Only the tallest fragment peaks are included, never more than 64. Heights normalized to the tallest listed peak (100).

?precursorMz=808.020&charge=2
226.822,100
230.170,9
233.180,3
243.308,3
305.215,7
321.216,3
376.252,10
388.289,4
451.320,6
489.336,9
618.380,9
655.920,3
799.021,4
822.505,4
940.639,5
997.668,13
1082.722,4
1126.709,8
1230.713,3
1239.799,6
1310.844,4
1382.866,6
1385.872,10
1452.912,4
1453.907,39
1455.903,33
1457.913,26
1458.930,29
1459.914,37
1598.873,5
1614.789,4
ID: [+304.2071]-ALEGGK[+304.2071]K[+304.2071]
Certainty: very high, 99%
Formula: C54[13C]21H130N12[15N]6O19
Monoisotopic mass: 1614.0286 Da
From protein: Large ribosomal subunit assembly factor BipA (typA, Q6MRF0)
Position in protein: 119-125
Taxon: Bdellovibrio bacteriovorus
Observed mass: 1614.025 Da
Order not fixed by the main ion series: G5-K6
Annotation: y4 at 997.668, b1 at 376.252, b3 at 618.380, b2 at 489.336, y5 at 1126.709, intact tag at 305.215, y1 at 451.320, y6 at 1239.799, y3 at 940.639, precursor-H2O++ at 799.021

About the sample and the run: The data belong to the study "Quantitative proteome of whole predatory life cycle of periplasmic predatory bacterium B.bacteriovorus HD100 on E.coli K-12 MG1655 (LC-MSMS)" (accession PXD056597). Organism of origin: Bdellovibrio bacteriovorus HD100. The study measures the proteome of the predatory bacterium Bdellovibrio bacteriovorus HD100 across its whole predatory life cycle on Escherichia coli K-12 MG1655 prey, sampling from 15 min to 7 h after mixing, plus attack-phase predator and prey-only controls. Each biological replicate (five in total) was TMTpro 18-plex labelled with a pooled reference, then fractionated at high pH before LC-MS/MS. Sample details: strain: HD100 and K-12 MG1655; material: cell pellet; genotype: wild type; medium: Ca/HEPES buffer. Protease used: trypsin. Spectra from Orbitrap Fusion Lumos.